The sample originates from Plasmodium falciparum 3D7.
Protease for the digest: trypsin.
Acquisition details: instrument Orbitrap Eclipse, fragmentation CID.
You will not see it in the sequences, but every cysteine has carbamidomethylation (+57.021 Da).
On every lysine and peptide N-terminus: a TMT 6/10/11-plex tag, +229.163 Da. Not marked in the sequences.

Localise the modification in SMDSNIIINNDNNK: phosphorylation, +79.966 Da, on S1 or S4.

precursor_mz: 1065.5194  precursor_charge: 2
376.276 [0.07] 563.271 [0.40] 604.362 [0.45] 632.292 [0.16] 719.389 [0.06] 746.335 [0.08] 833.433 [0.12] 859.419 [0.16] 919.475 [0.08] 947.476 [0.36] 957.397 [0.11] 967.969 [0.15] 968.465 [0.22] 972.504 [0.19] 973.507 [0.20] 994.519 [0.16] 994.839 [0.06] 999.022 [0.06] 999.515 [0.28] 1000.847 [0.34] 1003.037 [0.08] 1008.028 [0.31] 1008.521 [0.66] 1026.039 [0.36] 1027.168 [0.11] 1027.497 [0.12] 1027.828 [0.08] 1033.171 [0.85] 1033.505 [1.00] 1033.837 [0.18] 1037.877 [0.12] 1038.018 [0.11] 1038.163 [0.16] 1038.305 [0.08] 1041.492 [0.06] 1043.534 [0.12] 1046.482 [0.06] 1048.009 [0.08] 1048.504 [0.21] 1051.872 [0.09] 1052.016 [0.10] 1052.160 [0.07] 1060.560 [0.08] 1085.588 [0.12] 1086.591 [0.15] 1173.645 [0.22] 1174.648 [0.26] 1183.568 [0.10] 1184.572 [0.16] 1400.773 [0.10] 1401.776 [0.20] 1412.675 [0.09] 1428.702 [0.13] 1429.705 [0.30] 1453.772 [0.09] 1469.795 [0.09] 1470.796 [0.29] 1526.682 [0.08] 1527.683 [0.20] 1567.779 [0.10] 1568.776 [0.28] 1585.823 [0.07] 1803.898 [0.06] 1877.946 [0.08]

Assigned site S4: SMDS[Phospho]NIIINNDNNK. b3 at 563.271 and y11 at 1567.779 can be explained by S4 but not by S1.

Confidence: 0.99
Peak labels:
ion	m/z
y3	604.362
b3	563.271
y6	947.476
y8 M+1	1174.648
y8	1173.645
b7-H3PO4 M+1	973.507
b7-H3PO4	972.504
b6-H3PO4	859.419
b4-H3PO4	632.292
b8-H3PO4 M+1	1086.591
b11-H3PO4	1428.702
y7-NH3	1043.534
b8-H3PO4	1085.588
y5	833.433
b6	957.397
b8	1183.568
y10	1400.773
y11	1567.779
y11-H3PO4	1469.795
b5-H3PO4	746.335
y7	1060.560
b11	1526.682
y1	376.276
y4	719.389